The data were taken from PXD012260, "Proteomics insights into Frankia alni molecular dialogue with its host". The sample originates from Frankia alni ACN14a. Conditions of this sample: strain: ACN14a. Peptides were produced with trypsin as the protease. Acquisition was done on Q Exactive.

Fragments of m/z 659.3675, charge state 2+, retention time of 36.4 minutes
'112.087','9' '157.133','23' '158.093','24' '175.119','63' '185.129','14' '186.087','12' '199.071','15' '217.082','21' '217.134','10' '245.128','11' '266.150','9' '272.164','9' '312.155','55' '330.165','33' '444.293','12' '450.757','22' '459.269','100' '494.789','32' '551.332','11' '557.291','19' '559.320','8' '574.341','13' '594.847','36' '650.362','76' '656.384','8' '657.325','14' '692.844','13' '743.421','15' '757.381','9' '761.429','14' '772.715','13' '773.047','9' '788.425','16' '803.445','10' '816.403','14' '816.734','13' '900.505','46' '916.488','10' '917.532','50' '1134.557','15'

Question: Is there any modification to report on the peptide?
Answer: No reportable modification.

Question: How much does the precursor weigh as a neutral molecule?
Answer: Taking the proton mass 1.00728 off the m/z and then multiplying by 2 gives 1316.720 Da.

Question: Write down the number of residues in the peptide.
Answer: Number of residues: 12.

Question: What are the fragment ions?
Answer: 175.12 is y1 | 574.34 is y5 | 917.53 is y8 | 459.27 is y8++ | 494.79 is y9++ | 551.33 is y10++ | 594.85 is y11++ | 217.08 is b2 | 330.17 is b3 | 158.09 is y1-NH3 | 656.38 is y6-NH3 | 803.45 is y7-NH3 | 900.51 is y8-NH3 | 450.76 is y8-NH3++ | 199.07 is b2-H2O | 312.16 is b3-H2O | 650.36 is precursor-H2O++ | 217.13 is PF-CO internal | 245.13 is PF internal | 112.09 is R-NH3 immonium

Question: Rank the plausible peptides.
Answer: ESLAPFVTAARR
Posterior probability: 0.99
Likely co-fragmented peptide: AISMQQTDGLVR (2+, m/z 659.84): 185.13 is b2 | 444.29 is y4 | 559.32 is y5 | 788.43 is y7 | 916.49 is y8 | 1134.56 is y10